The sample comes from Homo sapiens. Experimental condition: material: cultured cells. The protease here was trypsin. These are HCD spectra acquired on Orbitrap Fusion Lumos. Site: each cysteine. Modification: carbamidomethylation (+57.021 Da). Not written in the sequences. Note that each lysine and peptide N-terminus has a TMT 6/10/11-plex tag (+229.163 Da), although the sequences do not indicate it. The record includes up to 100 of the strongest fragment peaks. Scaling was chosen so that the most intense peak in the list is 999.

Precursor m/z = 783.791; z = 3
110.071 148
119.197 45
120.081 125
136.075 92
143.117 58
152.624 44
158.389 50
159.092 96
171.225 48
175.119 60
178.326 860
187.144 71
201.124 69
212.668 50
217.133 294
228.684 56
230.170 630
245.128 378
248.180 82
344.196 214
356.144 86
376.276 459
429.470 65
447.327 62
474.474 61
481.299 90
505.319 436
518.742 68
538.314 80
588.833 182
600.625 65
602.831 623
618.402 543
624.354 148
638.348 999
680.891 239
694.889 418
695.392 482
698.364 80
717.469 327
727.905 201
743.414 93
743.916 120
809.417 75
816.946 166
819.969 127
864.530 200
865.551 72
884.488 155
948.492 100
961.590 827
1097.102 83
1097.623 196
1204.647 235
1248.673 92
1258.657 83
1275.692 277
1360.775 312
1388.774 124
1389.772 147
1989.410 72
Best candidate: FSARPSSIEAIPFVIEK
Certainty: secure, 99%
Formula: C104[13C]8H179N23[15N]2O29
Intensity explained: 69%
Cleavages seen: 9 of 16
Source protein: 2-hydroxyacyl-CoA lyase 1 (HACL1, Q9UJ83)
Organism: Homo sapiens
Measured neutral mass: 2348.351 Da
Peak assignments:
* 638.348 = b10++
* 961.590 = y6
* 230.170 = whole tag
* 602.831 = b9++
* 618.402 = y3
* 695.392 = b11++ iso1
* 376.276 = y1
* 505.319 = y2
* 694.889 = b11++
* 245.128 = int. PF
* 717.469 = y4
* 1360.775 = a11
* 217.133 = int. PF-CO
* 1275.692 = b10
* 1204.647 = b9
* 344.196 = int. PFV
* 864.530 = y5
* 816.946 = b13++
* 1389.772 = b11 iso1
* 120.081 = immonium F
* 1388.774 = b11
* 743.916 = b12++ iso1
* 743.414 = b12++
* 481.299 = y6++
* 1258.657 = b10-NH3
* 538.314 = b8++
* 201.124 = int. SI